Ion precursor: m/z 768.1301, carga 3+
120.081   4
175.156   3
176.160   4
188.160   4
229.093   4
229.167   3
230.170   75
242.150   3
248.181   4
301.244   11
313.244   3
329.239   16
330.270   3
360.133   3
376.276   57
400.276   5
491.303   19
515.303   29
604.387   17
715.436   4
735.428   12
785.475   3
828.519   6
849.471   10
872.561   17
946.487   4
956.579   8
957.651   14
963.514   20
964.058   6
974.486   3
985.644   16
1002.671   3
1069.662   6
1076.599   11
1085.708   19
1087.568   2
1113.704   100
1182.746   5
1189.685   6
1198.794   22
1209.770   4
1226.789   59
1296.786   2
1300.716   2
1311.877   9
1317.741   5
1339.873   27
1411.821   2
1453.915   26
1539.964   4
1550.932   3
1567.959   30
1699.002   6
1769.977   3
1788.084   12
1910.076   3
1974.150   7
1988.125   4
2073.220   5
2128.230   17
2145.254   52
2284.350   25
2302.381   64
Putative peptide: (+229.16)-VADK(+229.16)IQLINNMLDK(+229.16) (confidence 99%)
Modified residues: a TMT 6/10/11-plex tag on the N-terminus, a TMT 6/10/11-plex tag on K4 and a TMT 6/10/11-plex tag on K14
Formula: C94[13C]12H183N22[15N]3O28S
Backbone bonds with an ion: 13 of 13
Species: Homo sapiens
Neutral mass: 2301.368 Da
Peak identities: NN internal (229.09); intact tag (230.17); IQ internal (242.15); a1 (301.24); b1 (329.24); NNM internal (360.13); y1 (376.28); b2 (400.28); y2 (491.30); b3 (515.30); y3 (604.39); y4 (735.43); y5 (849.47); b4 (872.56); y6-NH3 (946.49); a5 (957.65); y6 (963.51); b13^2 (964.06); b5 (985.64); y7 (1076.60); a6 (1085.71); b6 (1113.70); y8 (1189.69); a7 (1198.79); b7-NH3 (1209.77); b7 (1226.79); y9-NH3 (1300.72); a8 (1311.88); y9 (1317.74); b8 (1339.87); b9 (1453.92); a10 (1539.96); b10-NH3 (1550.93); b10 (1567.96); b11 (1699.00); y11 (1788.08); b13-NH3 (1910.08); y13 (1974.15); precursor (2302.38)

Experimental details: Material from Homo sapiens was analysed. Recorded for this sample: material: esophageal biopsy; multiplexed: Barrett's esophagus, paired adjacent normal and non-Barrett's control biopsies. Enzymatic digestion was performed using trypsin. Data acquired on Q Exactive HF-X. Processing: isotope clusters collapsed and converted to charge 1; other peaks left as measured.